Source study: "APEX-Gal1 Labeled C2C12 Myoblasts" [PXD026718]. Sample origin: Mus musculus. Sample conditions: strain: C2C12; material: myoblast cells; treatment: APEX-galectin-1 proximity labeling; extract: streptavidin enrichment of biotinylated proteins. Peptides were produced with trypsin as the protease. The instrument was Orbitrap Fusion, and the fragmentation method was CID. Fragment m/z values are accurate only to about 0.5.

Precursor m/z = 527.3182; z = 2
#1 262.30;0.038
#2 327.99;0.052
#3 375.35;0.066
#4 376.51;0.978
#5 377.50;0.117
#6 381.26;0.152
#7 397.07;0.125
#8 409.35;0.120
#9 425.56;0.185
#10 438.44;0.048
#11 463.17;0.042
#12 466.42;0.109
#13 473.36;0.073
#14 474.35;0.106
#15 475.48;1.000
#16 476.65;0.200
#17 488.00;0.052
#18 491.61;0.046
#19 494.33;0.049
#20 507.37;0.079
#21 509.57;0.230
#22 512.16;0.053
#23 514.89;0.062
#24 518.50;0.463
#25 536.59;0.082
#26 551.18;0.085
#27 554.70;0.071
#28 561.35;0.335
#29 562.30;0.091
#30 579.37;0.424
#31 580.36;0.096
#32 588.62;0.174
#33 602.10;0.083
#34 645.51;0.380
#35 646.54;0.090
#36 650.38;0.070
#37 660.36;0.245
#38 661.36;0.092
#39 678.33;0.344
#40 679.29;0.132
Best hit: GFGFGLVK[TMT6plex], 99%
Theoretical neutral mass: 1052.6222 Da
Mass error: -0.3 ppm
Backbone bonds with an ion: 6 of 7
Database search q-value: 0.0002
Protein match: Non-selective voltage-gated ion channel VDAC2 (Vdac2, Q60930)
Observed mass: 1052.622 Da
Order not shown by the fragments: G1-F2
Peak assignments: 262.30 b3, 376.51 y1, 377.50 y1 M+1, 397.07 y5^2, 409.35 b4, 425.56 y6^2, 438.44 a5, 466.42 b5, 475.48 y2, 476.65 y2 M+1, 518.50 prec-18^2, 561.35 b6-18, 562.30 b6-18 M+1, 579.37 b6, 580.36 b6 M+1, 588.62 y3, 645.51 y4, 646.54 y4 M+1, 660.36 b7-18, 661.36 b7-18 M+1, 678.33 b7, 679.29 b7 M+1